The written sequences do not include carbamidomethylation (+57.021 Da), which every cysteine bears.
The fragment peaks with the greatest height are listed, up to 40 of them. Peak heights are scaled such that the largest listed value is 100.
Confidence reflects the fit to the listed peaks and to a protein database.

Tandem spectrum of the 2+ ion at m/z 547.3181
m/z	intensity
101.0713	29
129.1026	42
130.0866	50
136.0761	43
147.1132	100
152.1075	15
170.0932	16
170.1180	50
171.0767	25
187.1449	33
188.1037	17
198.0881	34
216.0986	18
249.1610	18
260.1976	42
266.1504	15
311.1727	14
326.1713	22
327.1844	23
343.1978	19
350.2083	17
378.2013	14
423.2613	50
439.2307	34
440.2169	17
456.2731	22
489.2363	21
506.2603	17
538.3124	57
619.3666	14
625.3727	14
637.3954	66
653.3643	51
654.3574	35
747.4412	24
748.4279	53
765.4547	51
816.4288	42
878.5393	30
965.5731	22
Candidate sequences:
1. QSIQK[hydroxyisobutyryl]YIK | 90%
Molecular formula: C50H84N12O15
Calculated mass: 1092.6179 Da
Precursor mass error: +3.4 ppm
Intensity explained: 75%
Cleavages seen: 7 of 7
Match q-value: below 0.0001
Precursor neutral mass: 1092.622 Da
Labelled peaks: 147.1132 y(1) | 637.3954 y(4) | 538.3124 prec-H2O++ | 748.4279 y(5)-NH3 | 653.3643 b(5)-H2O | 765.4547 y(5) | 130.0866 y(1)-NH3 | 423.2613 y(3) | 136.0761 Imm-Y | 816.4288 b(6)-H2O | 260.1976 y(2) | 129.1026 y(1)-H2O | 439.2307 b(4)-H2O | 198.0881 b(2)-H2O | 878.5393 y(6) | 101.0713 a(1) | 327.1844 b(5)-H2O++ | 965.5731 y(7) | 343.1978 QK[hydroxyisobutyryl] internal | 216.0986 b(2) | 440.2169 b(4)-NH3 | 350.2083 K[hydroxyisobutyryl]Y-CO internal | 506.2603 QK[hydroxyisobutyryl]Y internal | 188.1037 a(2) | 378.2013 K[hydroxyisobutyryl]Y internal | 311.1727 b(3)-H2O

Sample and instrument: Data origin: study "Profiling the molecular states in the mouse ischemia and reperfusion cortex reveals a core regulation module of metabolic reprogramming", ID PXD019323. Source species: Mus musculus. The peptides result from digestion with trypsin. Mass spectrometer Q Exactive Plus, fragmentation HCD.